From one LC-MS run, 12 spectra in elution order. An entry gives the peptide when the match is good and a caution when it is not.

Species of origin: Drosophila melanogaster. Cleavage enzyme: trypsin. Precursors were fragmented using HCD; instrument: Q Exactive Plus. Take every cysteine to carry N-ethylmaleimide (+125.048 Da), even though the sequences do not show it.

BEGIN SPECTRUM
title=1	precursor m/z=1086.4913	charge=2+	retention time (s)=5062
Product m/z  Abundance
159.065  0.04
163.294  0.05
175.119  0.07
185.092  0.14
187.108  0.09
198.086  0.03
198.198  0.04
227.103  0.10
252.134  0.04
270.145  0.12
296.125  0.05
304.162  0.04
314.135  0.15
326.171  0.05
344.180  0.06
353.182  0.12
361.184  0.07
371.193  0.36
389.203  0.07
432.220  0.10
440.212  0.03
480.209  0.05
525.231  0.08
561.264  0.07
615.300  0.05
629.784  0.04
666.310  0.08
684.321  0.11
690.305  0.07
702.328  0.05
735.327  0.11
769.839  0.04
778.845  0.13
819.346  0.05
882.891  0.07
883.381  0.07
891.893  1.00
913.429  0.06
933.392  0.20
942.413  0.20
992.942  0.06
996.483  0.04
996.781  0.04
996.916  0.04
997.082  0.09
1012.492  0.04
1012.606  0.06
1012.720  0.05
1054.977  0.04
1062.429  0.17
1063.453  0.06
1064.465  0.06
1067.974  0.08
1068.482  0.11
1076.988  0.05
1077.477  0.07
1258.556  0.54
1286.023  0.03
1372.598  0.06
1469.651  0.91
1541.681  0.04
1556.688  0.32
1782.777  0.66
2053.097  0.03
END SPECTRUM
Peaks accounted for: 175.119 y1 | 185.092 int. SP | 187.108 b2 | 227.103 int. PE | 270.145 b3-H2O | 296.125 int. PES-H2O | 304.162 y2 | 314.135 int. PES | 326.171 int. PVE | 361.184 y3 | 371.193 b4-H2O | 389.203 b4 | 432.220 y4 | 440.212 int. NPVE | 525.231 int. PESPN | 561.264 y5 | 615.300 b6 | 629.784 y11^2 | 684.321 b7-H2O | 690.305 y6 | 702.328 b7 | 735.327 y13^2 | 769.839 y14-H2O^2 | 778.845 y14^2 | 819.346 y7 | 882.891 y16-H2O^2 | 883.381 y16-NH3^2 | 891.893 y16^2 | 913.429 b9 | 933.392 y8 | 942.413 y17^2 | 992.942 y18^2 | 1062.429 y9 | 1076.988 precursor-H2O^2 | 1077.477 precursor-NH3^2 | 1258.556 y11 | 1372.598 y12 | 1469.651 y13 | 1556.688 y14 | 1782.777 y16
Candidates, best first:
1. VSTTPESPNPVENEEEAGER as its M+1 isotope, 0.99

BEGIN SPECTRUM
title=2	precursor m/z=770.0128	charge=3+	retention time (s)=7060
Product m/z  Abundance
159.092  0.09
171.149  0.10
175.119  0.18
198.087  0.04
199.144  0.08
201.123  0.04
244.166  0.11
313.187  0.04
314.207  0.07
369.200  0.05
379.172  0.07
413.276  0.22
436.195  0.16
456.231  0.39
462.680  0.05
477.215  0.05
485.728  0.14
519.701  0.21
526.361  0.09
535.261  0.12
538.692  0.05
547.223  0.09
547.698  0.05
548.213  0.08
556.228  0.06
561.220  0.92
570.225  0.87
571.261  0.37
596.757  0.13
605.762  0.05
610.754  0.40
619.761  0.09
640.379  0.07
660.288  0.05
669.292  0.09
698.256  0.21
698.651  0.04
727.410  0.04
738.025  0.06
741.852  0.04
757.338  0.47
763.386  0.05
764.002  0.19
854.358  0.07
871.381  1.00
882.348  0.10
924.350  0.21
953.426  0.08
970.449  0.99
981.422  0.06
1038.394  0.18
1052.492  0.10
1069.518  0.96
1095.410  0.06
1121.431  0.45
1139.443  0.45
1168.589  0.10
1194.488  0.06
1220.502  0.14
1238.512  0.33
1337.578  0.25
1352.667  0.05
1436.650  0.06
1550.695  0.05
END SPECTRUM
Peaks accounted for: 159.092 W immonium | 171.149 int. VV-CO | 175.119 y1 | 199.144 int. VV | 201.123 int. TV | 313.187 int. VVN | 369.200 y3 | 379.172 y6^2 | 436.195 y7^2 | 456.231 y4 | 462.680 b8^2 | 477.215 y8-NH3^2 | 485.728 y8^2 | 519.701 b9^2 | 535.261 y9^2 | 561.220 b10-H2O^2 | 570.225 b10^2 | 571.261 y5 | 610.754 b11-H2O^2 | 619.761 b11^2 | 660.288 b12-H2O^2 | 669.292 b12^2 | 698.256 b6 | 757.338 y6 | 764.002 precursor-NH3^3 | 854.358 y7-NH3 | 871.381 y7 | 924.350 b8 | 953.426 y8-NH3 | 970.449 y8 | 1038.394 b9 | 1052.492 y9-NH3 | 1069.518 y9 | 1121.431 b10-H2O | 1139.443 b10 | 1168.589 y10 | 1220.502 b11-H2O | 1238.512 b11 | 1337.578 b12 | 1436.650 b13 | 1550.695 b14
Candidates, best first:
1. CGSTHSPENTVVVNWDSGHR as its M+1 isotope, 0.99

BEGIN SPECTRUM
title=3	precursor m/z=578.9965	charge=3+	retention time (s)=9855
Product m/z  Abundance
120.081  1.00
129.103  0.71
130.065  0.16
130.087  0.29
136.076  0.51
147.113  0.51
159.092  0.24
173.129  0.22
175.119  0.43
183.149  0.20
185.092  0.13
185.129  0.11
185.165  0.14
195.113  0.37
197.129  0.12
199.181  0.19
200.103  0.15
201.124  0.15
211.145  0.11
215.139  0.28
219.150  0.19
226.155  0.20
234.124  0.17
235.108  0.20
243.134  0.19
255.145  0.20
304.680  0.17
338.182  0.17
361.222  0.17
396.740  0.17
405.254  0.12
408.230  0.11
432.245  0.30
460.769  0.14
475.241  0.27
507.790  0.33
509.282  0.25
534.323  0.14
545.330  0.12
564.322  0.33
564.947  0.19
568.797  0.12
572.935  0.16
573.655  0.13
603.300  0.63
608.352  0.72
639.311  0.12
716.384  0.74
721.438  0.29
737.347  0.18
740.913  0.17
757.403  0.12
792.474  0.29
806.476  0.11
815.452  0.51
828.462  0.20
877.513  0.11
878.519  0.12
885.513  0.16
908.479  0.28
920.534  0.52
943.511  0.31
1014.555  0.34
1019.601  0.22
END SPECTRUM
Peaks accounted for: 136.076 Y immonium | 175.119 y1 | 185.129 int. LA | 200.103 int. AQ | 255.145 b4^2 | 304.680 b5^2 | 338.182 y2 | 361.222 b6^2 | 396.740 b7^2 | 408.230 y6^2 | 460.769 b8^2 | 475.241 y3 | 509.282 b4 | 564.322 y9^2 | 603.300 y4 | 608.352 b5 | 716.384 y5 | 721.438 b6 | 792.474 b7 | 815.452 y6 | 920.534 b8 | 943.511 y7 | 1014.555 y8 | 1019.601 b9
Candidates, best first:
1. (+26)-TRPQVLAQVIQHYR, 0.65

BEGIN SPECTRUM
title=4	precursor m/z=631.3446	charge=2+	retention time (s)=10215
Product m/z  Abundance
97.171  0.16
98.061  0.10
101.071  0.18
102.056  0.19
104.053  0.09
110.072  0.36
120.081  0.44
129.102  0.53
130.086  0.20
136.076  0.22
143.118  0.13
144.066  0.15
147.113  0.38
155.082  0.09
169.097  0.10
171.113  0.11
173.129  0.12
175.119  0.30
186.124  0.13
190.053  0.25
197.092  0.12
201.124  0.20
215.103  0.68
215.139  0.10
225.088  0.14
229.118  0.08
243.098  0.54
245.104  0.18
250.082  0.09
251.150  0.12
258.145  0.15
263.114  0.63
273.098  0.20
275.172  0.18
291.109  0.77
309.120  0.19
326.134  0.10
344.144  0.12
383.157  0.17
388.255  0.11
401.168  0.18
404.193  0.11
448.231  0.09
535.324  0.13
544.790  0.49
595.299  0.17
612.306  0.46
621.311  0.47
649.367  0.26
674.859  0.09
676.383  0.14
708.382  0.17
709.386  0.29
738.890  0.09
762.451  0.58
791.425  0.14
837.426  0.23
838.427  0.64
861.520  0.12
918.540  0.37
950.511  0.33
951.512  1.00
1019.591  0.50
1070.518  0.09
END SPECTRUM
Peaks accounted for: 101.071 Q immonium | 102.056 E immonium | 120.081 F immonium | 129.102 y1-H2O | 130.086 y1-NH3 | 147.113 y1 | 215.103 a2 | 225.088 b2-H2O | 243.098 b2 | 258.145 y2-NH3 | 275.172 y2 | 326.134 b3-H2O | 344.144 b3 | 383.157 b4-H2O | 388.255 y3 | 401.168 b4 | 535.324 y4 | 649.367 y5 | 762.451 y6 | 861.520 y7 | 918.540 y8 | 1019.591 y9
Candidates, best first:
1. (ac)-AETGVLNFLQK, 0.85

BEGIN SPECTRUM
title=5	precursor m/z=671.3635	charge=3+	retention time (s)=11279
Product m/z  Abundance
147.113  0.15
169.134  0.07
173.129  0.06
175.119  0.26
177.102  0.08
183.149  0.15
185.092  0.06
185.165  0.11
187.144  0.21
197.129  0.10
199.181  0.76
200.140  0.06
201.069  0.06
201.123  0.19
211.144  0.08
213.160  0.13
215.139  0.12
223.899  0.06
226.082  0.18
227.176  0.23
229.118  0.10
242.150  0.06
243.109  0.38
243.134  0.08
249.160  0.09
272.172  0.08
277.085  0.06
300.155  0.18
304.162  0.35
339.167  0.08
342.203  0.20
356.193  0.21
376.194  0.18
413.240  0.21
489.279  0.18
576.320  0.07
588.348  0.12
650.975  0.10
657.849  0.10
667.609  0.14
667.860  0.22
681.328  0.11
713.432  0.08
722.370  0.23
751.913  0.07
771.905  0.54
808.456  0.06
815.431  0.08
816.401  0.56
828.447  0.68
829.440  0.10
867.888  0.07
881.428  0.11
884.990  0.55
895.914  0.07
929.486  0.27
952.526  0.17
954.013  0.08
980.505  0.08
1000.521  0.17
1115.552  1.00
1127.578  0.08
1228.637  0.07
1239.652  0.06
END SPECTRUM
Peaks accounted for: 175.119 y1 | 226.082 b2-NH3 | 243.109 b2 | 304.162 y2 | 339.167 b3-NH3 | 342.203 int. LVE | 356.193 b3 | 576.320 y9^2 | 657.849 y10^2 | 722.370 y11^2 | 771.905 y12^2 | 828.447 y13^2 | 884.990 y14^2
Candidates, best first:
1. NQLLVEYLHNVLRDER as its M+1 isotope, 0.99

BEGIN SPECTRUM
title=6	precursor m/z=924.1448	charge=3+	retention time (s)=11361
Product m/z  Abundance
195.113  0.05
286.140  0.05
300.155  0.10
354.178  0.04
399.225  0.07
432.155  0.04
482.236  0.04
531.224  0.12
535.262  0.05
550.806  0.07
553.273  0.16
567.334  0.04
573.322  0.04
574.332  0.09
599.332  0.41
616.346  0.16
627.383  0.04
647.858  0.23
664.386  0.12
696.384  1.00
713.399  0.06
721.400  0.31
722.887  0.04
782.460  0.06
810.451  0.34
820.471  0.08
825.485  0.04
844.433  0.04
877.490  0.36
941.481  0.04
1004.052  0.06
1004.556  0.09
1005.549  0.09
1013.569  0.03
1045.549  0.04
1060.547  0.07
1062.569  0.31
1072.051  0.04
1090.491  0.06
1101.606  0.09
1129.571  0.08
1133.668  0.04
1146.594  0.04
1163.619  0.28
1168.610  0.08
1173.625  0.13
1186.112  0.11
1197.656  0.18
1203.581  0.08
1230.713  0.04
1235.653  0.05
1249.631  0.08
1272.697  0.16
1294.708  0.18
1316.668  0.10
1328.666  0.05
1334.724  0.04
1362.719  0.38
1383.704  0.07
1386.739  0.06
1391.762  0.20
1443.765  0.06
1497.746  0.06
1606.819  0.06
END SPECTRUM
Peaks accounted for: 286.140 int. GEV | 300.155 b3 | 399.225 b4 | 574.332 y5 | 721.400 y6 | 820.471 y7 | 877.490 y8 | 1005.549 y9 | 1045.549 y10-NH3 | 1060.547 b9 | 1062.569 y10 | 1072.051 y19^2 | 1129.571 y20^2 | 1146.594 y11-NH3 | 1163.619 y11 | 1173.625 b10 | 1186.112 y21^2 | 1235.653 y22^2 | 1272.697 b11 | 1383.704 y13 | 1386.739 b12 | 1443.765 b13 | 1497.746 y14 | 1606.819 b14
Candidates, best first:
1. IGEVLDNRYLVNGYTGQGVFSNVVR as its M+1 isotope, 0.90

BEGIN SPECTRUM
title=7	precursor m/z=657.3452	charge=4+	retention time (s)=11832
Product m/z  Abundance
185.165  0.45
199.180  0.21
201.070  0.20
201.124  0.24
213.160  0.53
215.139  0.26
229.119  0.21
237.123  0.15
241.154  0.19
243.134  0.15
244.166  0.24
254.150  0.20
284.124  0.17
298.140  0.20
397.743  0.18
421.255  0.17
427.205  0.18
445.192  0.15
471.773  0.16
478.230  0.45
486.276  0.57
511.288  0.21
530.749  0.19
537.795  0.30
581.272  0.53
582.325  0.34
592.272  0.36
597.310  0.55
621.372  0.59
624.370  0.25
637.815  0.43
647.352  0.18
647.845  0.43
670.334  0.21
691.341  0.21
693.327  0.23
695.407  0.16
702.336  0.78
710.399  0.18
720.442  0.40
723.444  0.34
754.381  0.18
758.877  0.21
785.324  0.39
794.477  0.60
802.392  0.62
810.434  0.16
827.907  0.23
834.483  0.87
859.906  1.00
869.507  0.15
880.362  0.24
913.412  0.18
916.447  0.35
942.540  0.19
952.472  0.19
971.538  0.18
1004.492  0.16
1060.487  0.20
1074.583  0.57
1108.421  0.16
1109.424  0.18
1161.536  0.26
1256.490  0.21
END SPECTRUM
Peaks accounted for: 185.165 a2 | 213.160 b2 | 284.124 int. PAD | 397.743 b8^2 | 445.192 int. DSIE | 530.749 y8^2 | 581.272 y9^2 | 624.370 b6 | 637.815 y10^2 | 670.334 y11-CH4SO^2 | 693.327 y11-H2O^2 | 702.336 y11^2 | 723.444 b7 | 758.877 y12^2 | 785.324 y6 | 794.477 b8 | 802.392 y13^2 | 827.907 y14-CH4SO^2 | 859.906 y14^2 | 913.412 y7 | 916.447 y15^2 | 1060.487 y8 | 1161.536 y9
Candidates, best first:
1. IVKPADVALDSIEITFKDQYM(ox)GR as its M+1 isotope, 0.99

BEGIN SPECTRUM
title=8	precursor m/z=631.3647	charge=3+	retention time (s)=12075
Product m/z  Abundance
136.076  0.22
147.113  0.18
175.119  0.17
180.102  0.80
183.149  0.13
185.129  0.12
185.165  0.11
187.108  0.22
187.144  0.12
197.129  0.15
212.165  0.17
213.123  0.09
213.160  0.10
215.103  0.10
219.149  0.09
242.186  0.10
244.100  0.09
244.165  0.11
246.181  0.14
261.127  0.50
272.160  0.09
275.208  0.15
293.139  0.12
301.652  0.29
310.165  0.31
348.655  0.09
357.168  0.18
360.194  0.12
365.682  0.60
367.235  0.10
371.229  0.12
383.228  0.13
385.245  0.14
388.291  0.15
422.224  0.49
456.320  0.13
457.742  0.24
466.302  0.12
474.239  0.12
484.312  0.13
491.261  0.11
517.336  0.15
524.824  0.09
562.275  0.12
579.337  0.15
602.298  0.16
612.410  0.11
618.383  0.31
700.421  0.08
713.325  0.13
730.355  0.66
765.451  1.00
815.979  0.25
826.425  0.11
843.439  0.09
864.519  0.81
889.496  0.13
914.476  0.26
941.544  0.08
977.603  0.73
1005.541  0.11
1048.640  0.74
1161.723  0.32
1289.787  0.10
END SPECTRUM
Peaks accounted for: 147.113 y1 | 185.129 int. LA | 185.165 int. LV-CO | 197.129 b2-CH4SO | 213.160 int. LV | 242.186 int. LK | 261.127 b2 | 275.208 y2 | 360.194 b3 | 371.229 int. ELK | 383.228 y6^2 | 388.291 y3 | 474.239 b4 | 517.336 y4 | 524.824 y9^2 | 602.298 b5 | 618.383 y5 | 700.421 y12-H2O^2 | 713.325 b6-NH3 | 730.355 b6 | 765.451 y6 | 815.979 y14^2 | 843.439 b7 | 864.519 y7 | 889.496 y15^2 | 914.476 b8 | 977.603 y8 | 1048.640 y9 | 1161.723 y10 | 1289.787 y11
Candidates, best first:
1. IM(ox)VNQQLALVFTELKK as its M+1 isotope, 0.99

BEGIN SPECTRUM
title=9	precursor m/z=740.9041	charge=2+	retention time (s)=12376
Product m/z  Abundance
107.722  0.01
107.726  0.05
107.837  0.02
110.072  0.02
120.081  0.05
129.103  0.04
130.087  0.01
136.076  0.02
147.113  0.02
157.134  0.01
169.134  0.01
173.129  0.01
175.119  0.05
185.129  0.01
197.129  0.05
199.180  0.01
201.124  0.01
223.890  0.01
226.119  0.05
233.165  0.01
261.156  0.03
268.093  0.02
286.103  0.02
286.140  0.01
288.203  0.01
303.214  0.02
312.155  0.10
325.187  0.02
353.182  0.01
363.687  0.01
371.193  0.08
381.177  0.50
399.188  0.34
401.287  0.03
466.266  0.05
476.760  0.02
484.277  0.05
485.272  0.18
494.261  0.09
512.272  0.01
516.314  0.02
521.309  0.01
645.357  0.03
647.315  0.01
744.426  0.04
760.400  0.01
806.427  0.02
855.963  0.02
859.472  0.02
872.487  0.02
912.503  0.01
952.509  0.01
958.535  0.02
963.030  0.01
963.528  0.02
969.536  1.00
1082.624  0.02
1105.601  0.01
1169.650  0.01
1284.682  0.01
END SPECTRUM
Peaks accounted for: 169.134 a2 | 173.129 int. SI-CO | 175.119 y1 | 197.129 b2 | 201.124 int. SI | 226.119 int. PQ | 288.203 y2 | 312.155 b3 | 325.187 int. PQV | 371.193 a4 | 381.177 b4-H2O | 399.188 b4 | 401.287 y3 | 476.760 y8-NH3^2 | 484.277 a5 | 485.272 y8^2 | 494.261 b5-H2O | 512.272 b5 | 516.314 y4 | 645.357 y5 | 744.426 y6 | 872.487 y7 | 952.509 y8-NH3 | 969.536 y8 | 1082.624 y9 | 1169.650 y10 | 1284.682 y11
Candidates, best first:
1. (+26)-LGDSIPQVEDLLR, 0.90

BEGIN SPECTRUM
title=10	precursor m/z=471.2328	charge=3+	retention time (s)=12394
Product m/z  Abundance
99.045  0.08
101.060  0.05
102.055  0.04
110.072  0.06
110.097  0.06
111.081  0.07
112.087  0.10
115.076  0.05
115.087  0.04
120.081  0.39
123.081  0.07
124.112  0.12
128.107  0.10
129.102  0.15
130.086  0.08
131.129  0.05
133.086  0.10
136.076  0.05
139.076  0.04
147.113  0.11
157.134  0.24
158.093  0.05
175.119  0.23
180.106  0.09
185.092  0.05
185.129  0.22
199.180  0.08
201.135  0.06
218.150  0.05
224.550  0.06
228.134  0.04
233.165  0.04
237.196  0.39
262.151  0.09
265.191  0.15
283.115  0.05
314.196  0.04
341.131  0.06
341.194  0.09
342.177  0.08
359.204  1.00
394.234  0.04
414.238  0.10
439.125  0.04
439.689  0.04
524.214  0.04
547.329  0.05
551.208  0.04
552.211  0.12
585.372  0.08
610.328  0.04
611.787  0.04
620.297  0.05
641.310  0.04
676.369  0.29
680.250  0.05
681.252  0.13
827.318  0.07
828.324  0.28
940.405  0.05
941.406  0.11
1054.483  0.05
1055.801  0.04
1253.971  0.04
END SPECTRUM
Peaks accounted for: 102.055 E immonium | 112.087 R-NH3 immonium | 120.081 F immonium | 157.134 a2 | 158.093 y1-NH3 | 175.119 y1 | 180.106 y3^2 | 185.092 int. PS | 185.129 b2 | 228.134 y4-NH3^2 | 262.151 y2 | 341.194 y3-H2O | 342.177 y3-NH3 | 359.204 y3 | 551.208 b5 | 585.372 y5 | 680.250 b6 | 827.318 b7 | 940.405 b8
Candidates, best first:
1. LAEALEFLLPSR with an iron(III) ion in place of three protons (+52.911 Da); the site is not settled, 0.90

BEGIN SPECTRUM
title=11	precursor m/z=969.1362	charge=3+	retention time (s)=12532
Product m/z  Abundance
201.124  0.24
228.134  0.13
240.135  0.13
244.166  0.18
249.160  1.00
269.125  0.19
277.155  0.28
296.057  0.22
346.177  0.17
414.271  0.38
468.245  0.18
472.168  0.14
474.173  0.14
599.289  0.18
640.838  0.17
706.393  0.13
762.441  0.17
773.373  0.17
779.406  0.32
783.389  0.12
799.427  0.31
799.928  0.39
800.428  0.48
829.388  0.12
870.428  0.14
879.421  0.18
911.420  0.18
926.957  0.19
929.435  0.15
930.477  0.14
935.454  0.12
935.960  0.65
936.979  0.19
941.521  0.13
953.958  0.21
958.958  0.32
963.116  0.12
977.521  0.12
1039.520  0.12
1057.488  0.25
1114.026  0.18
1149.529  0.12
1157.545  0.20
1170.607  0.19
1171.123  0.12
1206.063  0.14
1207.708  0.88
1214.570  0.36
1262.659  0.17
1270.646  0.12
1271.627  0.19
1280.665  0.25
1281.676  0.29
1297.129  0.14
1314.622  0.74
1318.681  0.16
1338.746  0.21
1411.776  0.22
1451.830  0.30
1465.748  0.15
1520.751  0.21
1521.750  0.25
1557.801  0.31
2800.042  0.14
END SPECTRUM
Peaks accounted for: 249.160 a2 | 277.155 b2 | 346.177 b3-H2O | 640.838 y10^2 | 870.428 y14-NH3^2 | 1057.488 y16^2 | 1114.026 y17^2 | 1157.545 y18^2 | 1206.063 y19-NH3^2 | 1214.570 y19^2 | 1262.659 y10-H2O | 1280.665 y10 | 1281.676 y10 13C | 1314.622 y21^2 | 1465.748 y12
Candidates, best first:
1. YISLNSLCEQYNAPCNPIKDQLK as its M+1 isotope, 0.90

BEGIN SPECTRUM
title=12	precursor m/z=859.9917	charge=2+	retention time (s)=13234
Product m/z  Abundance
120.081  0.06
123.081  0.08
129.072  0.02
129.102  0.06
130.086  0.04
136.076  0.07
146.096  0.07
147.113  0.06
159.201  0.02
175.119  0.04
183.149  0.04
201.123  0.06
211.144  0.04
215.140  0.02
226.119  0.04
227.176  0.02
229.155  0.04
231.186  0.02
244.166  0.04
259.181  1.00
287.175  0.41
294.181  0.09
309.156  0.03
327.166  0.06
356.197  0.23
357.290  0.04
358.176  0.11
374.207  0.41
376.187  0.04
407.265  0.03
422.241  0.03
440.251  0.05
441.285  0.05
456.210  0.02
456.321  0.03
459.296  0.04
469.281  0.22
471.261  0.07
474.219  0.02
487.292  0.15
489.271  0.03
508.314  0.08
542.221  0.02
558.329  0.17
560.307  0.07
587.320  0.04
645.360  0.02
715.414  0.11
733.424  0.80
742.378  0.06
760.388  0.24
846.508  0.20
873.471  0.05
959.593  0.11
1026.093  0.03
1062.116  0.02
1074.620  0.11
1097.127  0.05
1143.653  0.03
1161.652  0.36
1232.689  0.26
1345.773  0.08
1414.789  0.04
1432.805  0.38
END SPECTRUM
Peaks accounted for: 120.081 F immonium | 129.102 y1-H2O | 130.086 y1-NH3 | 146.096 a1 | 147.113 y1 | 183.149 int. LP-CO | 201.123 int. IS | 211.144 int. LP | 215.140 int. TL | 226.119 int. PQ | 227.176 int. LL | 259.181 a2 | 287.175 b2 | 294.181 y2 | 309.156 int. PQT-H2O | 327.166 int. PQT | 356.197 b3-H2O | 374.207 b3 | 407.265 y3 | 440.251 int. LPQT | 459.296 a4 | 469.281 b4-H2O | 487.292 b4 | 508.314 y4 | 558.329 b5 | 587.320 int. PQTLF | 645.360 b6 | 715.414 y6-H2O | 733.424 y6 | 742.378 b7-H2O | 760.388 b7 | 846.508 y7 | 873.471 b8 | 959.593 y8 | 1074.620 y9 | 1161.652 y10 | 1232.689 y11 | 1345.773 y12 | 1414.789 y13-H2O | 1432.805 y13
Candidates, best first:
1. (+26)-FISLASDLLPQTLFK, 0.85